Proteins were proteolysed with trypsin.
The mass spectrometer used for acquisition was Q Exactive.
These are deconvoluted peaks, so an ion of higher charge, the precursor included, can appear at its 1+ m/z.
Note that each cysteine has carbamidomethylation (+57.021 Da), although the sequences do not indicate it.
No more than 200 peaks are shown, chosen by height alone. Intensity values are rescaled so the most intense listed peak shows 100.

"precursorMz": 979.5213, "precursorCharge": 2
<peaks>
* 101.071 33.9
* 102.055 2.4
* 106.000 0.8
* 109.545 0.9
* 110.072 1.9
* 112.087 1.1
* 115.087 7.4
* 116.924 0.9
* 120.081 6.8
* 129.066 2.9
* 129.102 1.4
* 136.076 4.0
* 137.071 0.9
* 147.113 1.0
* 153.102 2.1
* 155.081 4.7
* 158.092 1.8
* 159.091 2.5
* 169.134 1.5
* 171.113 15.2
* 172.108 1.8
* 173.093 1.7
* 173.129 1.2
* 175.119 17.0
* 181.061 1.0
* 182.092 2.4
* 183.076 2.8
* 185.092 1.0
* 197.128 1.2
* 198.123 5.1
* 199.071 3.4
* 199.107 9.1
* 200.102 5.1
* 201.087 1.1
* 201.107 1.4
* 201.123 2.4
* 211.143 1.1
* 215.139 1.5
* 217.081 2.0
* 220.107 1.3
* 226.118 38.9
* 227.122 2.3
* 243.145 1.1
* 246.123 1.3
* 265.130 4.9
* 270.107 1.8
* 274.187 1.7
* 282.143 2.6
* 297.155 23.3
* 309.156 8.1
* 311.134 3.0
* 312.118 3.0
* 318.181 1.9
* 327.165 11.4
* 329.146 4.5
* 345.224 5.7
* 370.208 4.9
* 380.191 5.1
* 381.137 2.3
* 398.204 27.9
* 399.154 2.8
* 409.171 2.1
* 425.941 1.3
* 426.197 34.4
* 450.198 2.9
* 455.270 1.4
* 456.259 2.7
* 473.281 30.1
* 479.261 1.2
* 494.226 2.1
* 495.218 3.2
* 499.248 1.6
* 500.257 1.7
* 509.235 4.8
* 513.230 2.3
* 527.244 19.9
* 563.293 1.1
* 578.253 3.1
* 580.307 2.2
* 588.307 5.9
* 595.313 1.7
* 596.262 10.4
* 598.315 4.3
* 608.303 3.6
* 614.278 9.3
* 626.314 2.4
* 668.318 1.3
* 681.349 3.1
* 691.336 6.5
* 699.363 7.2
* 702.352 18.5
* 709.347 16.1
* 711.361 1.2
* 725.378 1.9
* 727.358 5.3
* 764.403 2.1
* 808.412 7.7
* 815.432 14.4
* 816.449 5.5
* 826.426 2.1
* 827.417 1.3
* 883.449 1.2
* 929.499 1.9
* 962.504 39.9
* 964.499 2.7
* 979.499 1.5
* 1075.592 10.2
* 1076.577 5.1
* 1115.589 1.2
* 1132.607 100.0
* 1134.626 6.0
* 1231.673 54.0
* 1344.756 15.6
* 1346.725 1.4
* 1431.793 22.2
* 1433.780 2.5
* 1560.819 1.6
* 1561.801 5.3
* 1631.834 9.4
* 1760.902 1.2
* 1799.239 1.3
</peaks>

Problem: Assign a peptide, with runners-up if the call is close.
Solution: {"TPQAESLVGLFLNDQAVR": "99%"}

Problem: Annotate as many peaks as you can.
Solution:
101.07,immonium Q
102.06,immonium E
112.09,immonium R-NH3
120.08,immonium F
158.09,y1-NH3
171.11,a2
172.11,internal-QA-CO
173.09,internal-AE-CO
173.13,internal-SL-CO
175.12,y1
183.08,internal-AE-H2O
198.12,internal-PQ-CO
199.07,internal-ES-H2O
199.11,b2
200.10,internal-QA
201.09,internal-AE
201.11,internal-QA iso1
201.12,internal-SL
217.08,internal-ES
226.12,internal-PQ
227.12,internal-PQ iso1
274.19,y2
297.16,internal-PQA
309.16,b3-H2O
311.13,internal-QAE-H2O
318.18,internal-GLF
327.17,b3
329.15,internal-QAE
345.22,y3
370.21,a4
380.19,b4-H2O
398.20,b4
426.20,internal-PQAE
455.27,y4-H2O
456.26,y4-NH3
473.28,y4
499.25,a5
509.24,b5-H2O
513.23,internal-PQAES
527.24,b5
588.31,y5
596.26,b6-H2O
614.28,b6
626.31,internal-PQAESL
699.36,a7
702.35,y6
709.35,b7-H2O
727.36,b7
808.41,b8-H2O
815.43,y7
816.45,y15^2
826.43,b8
883.45,b9
962.50,y8
1075.59,y9
1115.59,y10-NH3
1132.61,y10
1231.67,y11
1344.76,y12
1431.79,y13
1560.82,y14

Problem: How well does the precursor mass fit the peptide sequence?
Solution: By calculation the m/z is 979.5207, which means an error of +0.6 ppm.